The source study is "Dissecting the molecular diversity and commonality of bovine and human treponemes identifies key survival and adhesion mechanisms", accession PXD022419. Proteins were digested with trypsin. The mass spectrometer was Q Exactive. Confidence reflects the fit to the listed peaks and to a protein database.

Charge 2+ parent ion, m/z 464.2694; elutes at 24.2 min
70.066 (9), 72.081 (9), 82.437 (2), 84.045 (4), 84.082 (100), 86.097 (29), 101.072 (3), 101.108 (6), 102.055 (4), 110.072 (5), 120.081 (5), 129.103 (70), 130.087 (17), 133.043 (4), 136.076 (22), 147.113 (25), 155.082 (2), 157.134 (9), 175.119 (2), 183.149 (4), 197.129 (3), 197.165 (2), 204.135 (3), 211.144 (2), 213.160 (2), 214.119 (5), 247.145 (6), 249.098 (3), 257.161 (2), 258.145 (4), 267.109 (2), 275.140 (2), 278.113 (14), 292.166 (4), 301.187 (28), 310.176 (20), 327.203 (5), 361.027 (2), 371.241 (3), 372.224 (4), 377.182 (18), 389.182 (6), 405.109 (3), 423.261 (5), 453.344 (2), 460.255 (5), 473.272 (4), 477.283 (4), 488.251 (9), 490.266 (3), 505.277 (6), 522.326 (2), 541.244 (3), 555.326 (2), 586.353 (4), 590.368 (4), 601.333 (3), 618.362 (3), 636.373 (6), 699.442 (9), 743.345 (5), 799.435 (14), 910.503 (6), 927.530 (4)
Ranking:
* KYNVIYK (confident)
Modifications: none
Molecular formula: C45H70N10O11
Bonds covered: 6 of 6
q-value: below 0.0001
Residues whose order the peaks leave open: none
Annotated peaks: immonium K-NH3 (84.082); y1-H2O (129.103); immonium L/I (86.097); y1 (147.113); immonium Y (136.076); y2 (310.176); internal YNV (377.182); y1-NH3 (130.087); y6 (799.435); immonium V (72.081); b4-NH3 (488.251); y5 (636.373); a1 (101.108); b3-NH3 (389.182); b4 (505.277); y3 (423.261); internal NVI (327.203); precursor (927.530); a5 (590.368); b2 (292.166); a4 (477.283); b5 (618.362); b5-NH3 (601.333); internal YNVI (490.266); b2-NH3 (275.140); y4 (522.326)
Likely co-fragmented peptide: KVIITAPGK, 2+, precursor 463.81. Ions: y2 (204.135); y3 (301.187); y4 (372.224); y5 (473.272); y6 (586.353); y7 (699.442)